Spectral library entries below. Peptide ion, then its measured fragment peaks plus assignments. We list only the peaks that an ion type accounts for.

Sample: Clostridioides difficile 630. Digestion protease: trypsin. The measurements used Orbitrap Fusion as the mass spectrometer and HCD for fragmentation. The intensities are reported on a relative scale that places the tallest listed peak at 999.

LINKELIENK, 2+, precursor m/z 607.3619
147.113 187 y1
199.180 999 a2
227.175 283 b2
228.135 52 internal-IN
243.146 288 y2-H2O
244.095 33 internal-EN
244.130 145 y2-NH3
261.156 494 y2
341.219 70 b3
356.217 97 internal-ELI
357.177 31 internal-IEN
371.230 45 internal-KEL
372.187 289 y3-H2O
390.197 174 y3
437.259 66 y7++
469.316 56 b4
484.316 62 internal-KELI
485.269 165 y4-H2O
494.277 180 y8++
503.283 212 y4
550.818 98 y9++
570.360 42 a5
580.347 66 b5-H2O
581.333 110 b5-NH3
598.357 347 b5
616.367 281 y5
694.412 40 b6-NH3
711.443 144 b6
727.401 177 y6-H2O
745.408 315 y6
873.504 225 y7
969.540 45 y8-H2O
970.525 168 y8-NH3
987.547 514 y8
1100.642 56 y9
Conf.: high

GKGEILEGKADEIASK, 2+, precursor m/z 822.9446
147.112 323 y1
186.124 540 b2
187.070 140 internal-GE
216.133 140 y2-H2O
225.134 150 b3-H2O
234.145 999 y2
297.157 108 internal-KGE-H2O
300.155 451 internal-GEI
305.182 698 y3
315.166 121 internal-KGE
316.114 121 internal-ADE
344.193 185 a4
354.177 151 b4-H2O
372.187 631 b4
413.240 149 internal-GEIL
418.267 280 y4
428.250 228 internal-KGEI
429.197 160 internal-ADEI
457.279 420 a5
485.270 573 b5
547.309 308 y5
570.361 121 a6
580.345 114 b6-H2O
598.356 286 b6
614.313 422 b12++
662.339 207 y6
715.361 156 y7-H2O
727.402 316 b7
730.384 285 y14++
733.370 372 y7
861.467 157 y8
912.511 176 b9
918.491 937 y9
983.554 166 b10
1029.525 212 y10-H2O
1047.536 749 y10
1098.579 186 b11
1160.614 944 y11
1227.624 176 b12
1273.703 355 y12
1340.705 260 b13
1411.746 127 b14
1412.758 140 b14 13C
1459.782 203 y14
Conf.: high